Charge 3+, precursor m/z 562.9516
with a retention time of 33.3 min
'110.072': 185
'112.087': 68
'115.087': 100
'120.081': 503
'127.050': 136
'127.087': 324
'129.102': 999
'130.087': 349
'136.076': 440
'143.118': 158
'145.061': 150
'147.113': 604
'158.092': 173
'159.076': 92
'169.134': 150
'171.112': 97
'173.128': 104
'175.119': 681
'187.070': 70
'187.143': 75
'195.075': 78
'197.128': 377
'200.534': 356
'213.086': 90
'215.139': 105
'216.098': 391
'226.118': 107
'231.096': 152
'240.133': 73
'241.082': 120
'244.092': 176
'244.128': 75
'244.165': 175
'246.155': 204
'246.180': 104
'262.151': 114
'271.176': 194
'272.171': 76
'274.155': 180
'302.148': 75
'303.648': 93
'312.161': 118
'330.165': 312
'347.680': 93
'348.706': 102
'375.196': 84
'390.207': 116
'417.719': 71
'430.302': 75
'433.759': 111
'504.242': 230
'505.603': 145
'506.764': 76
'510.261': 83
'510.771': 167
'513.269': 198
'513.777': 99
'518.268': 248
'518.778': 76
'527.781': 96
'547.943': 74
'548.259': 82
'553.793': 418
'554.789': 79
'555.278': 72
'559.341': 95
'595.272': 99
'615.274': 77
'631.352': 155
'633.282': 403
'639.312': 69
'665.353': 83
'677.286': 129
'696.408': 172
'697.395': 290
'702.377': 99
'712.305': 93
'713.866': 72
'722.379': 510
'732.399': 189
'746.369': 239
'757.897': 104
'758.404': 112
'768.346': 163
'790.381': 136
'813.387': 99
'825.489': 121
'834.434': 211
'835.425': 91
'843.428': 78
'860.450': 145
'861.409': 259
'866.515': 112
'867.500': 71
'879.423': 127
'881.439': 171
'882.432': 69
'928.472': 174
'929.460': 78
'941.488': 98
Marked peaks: 175.119: y1, 246.155: y2, 375.196: y3, 504.242: y4, 633.282: y5, 746.369: y6, 665.353: y11^2+, 722.379: y12^2+, 757.897: y13^2+, 505.603: y13^3+, 244.092: b2, 813.387: b7, 941.488: b8, 527.781: b9^2+, 158.092: y1-NH3, 615.274: y5-H2O, 713.866: y12-NH3^2+, 518.778: b9-H2O^2+, 145.061: a1, 216.098: a2, 112.087: immonium R-NH3, 758.404: y13^2+ 13C
Rank 1: (+57.02)-DANLRGEKLEEEAR - 65%; or D(+57.02)ANLRGEKLEEEAR - 25%
Protein: Tropomyosin (GEV33_004513, A0A8J6HQ45); Residues: 31-44; Precursor neutral mass: 1685.833 Da

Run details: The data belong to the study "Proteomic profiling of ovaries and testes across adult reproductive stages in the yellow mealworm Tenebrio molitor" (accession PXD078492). Species of origin: Tenebrio molitor. Recorded for this sample: material: ovary; time: 1 days post-eclosion. Digestion was done with trypsin. Run on Q Exactive HF, fragmented with HCD.